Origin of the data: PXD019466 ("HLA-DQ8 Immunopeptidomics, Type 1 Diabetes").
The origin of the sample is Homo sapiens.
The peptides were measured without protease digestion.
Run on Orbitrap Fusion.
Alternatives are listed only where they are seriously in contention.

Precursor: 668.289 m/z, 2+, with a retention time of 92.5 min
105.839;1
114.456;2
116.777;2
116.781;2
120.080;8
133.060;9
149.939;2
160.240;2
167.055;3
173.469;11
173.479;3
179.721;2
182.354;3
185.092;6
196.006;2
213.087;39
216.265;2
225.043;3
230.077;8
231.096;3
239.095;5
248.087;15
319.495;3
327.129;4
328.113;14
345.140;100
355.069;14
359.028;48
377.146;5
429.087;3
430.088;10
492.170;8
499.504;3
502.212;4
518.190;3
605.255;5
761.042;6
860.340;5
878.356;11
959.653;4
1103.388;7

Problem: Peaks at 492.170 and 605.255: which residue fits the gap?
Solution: Gap of 113.085 observed, consistent with residue mass 113.084 for leucine or isoleucine (L/I).

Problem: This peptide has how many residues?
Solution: Number of residues: 13.

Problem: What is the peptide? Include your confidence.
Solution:
* DGGFDLSDALPDN, probability 99%

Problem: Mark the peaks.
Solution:
120.080,immonium F
133.060,y(1)
185.092,internal-PD-28
213.087,internal-PD
230.077,b(3)
248.087,y(2)
327.129,y(3)-18
328.113,y(3)-17
345.140,y(3)
377.146,b(4)
492.170,b(5)
605.255,b(6)
860.340,b(9)-18
878.356,b(9)

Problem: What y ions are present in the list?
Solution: y1, y2 and y3.

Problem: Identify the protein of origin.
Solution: CD99 antigen (CD99, P14209), residues 23 to 35.

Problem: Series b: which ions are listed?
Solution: b3, b4, b5, b6 and b9.